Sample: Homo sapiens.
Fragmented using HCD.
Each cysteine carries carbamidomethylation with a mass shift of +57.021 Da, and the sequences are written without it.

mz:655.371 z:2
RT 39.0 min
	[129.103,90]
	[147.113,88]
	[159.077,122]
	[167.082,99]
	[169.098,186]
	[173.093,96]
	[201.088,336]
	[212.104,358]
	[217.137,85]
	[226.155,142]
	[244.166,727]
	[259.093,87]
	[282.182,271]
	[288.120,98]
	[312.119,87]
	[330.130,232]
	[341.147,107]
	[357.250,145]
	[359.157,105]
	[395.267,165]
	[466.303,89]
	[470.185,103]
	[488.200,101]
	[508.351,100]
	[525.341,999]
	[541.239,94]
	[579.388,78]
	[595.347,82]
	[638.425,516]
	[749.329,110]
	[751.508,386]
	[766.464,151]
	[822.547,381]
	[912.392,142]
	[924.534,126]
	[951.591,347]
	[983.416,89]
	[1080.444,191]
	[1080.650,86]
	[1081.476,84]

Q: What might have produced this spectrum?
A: ASAEEALLPALPK
Confidence: 99%
Close rivals: nothing close

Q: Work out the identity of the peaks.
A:
525.341: y5
244.166: y2
638.425: y6
751.508: y7
822.547: y8
212.104: b3-H2O
951.591: y9
201.088: int(AE)
282.182: int(LPA)
330.130: int(AEE)
169.098: int(PA)
395.267: int(ALLP)
357.250: y3
226.155: y2-H2O
159.077: b2
341.147: b4-H2O
359.157: b4
470.185: b5-H2O
488.200: b5
288.120: int(SAE)
173.093: int(AE-CO)
129.103: y1-H2O
147.113: y1
312.119: int(AEE-H2O)
259.093: int(EE)

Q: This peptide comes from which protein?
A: Transmembrane protease serine 5 (TMPRSS5, Q9H3S3), residues 96 to 108.